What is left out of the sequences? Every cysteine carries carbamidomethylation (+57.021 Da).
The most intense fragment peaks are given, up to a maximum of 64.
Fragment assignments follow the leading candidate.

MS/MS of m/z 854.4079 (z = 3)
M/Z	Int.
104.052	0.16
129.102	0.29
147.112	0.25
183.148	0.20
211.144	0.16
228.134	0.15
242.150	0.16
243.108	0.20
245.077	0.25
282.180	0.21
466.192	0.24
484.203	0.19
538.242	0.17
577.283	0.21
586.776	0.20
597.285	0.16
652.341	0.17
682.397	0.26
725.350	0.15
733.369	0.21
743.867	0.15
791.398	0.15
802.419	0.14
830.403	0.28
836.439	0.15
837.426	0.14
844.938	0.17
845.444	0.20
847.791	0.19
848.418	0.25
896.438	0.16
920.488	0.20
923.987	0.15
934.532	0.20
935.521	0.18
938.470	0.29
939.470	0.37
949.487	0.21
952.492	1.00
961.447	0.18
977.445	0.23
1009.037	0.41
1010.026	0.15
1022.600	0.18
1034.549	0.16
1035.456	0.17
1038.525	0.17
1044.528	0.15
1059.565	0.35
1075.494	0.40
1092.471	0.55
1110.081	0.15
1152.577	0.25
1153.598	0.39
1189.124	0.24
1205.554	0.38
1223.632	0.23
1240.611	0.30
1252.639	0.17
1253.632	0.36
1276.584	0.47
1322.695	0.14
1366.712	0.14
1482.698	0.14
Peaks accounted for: immonium M 104.052; y1-H2O 129.102; y1 147.112; int PLA 282.180; y5 577.283; y7 733.369; y14++ 743.867; b8 830.403; b9 961.447; y9 977.445; b10 1075.494; y10 1092.471; y11 1205.554; y12 1276.584
Proposed sequence: EVAM(+15.99)QIAAMNPLAIDEDGVSEDVK
Confidence: 0.85
Lower-ranked matches: EVAMQIAAM(+15.99)NPLAIDEDGVSEDVK (prob. 0.05)
Positional isomers that this scan does not fully resolve.
Modified residues: oxidation on M4
Molecular formula: C107H177N27O41S2
Theoretical neutral mass: 2560.2037 Da
Matched intensity: 26%
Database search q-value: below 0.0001
Protein: Elongation factor Ts (tsf, A0A3E4I2N3)
Precursor neutral mass: 2560.202 Da
Residues whose order the peaks leave open: E1-A8, P11-L12, E16-D17, G18-V19, S20-V23

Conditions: Proteins were proteolysed with trypsin. MS instrument: Orbitrap Exploris 480 | fragmentation: HCD.